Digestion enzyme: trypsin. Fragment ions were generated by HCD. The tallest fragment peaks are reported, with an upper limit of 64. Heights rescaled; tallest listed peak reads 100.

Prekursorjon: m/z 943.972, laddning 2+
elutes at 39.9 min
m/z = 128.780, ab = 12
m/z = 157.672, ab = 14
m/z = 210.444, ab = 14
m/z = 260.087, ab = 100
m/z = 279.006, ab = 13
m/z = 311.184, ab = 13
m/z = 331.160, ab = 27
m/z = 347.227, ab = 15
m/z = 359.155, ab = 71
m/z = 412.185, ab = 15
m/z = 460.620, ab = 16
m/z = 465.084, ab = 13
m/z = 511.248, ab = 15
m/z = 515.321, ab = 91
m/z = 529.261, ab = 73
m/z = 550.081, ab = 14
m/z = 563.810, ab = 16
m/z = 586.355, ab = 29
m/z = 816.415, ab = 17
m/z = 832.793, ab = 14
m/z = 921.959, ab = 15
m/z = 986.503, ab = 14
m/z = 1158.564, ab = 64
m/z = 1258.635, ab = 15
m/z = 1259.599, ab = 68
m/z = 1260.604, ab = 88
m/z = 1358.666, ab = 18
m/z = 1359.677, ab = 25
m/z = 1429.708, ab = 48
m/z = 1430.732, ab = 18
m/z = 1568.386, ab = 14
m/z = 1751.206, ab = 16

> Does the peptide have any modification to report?
Affirmative: deamidation on N13.

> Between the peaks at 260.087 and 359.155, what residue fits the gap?
Spacing 99.068 -> valine (V), residue mass 99.068.

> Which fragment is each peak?
| m/z | ion |
|---|---|
| 260.087 | b3 |
| 331.160 | a4 |
| 347.227 | y3 |
| 359.155 | b4 |
| 511.248 | b6-18 |
| 515.321 | y5 |
| 529.261 | b6 |
| 586.355 | y6 |
| 816.415 | y8 |
| 986.503 | y10 |
| 1158.564 | y12 |
| 1259.599 | y13 |
| 1260.604 | y13 isotope |
| 1358.666 | y14 |
| 1359.677 | y14 isotope |
| 1429.708 | y15 |

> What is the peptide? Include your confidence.
SGDVVAVTGDGIN(deam)DAPALSK
Assignment confidence: 0.95

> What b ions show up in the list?
b3, b4 and b6.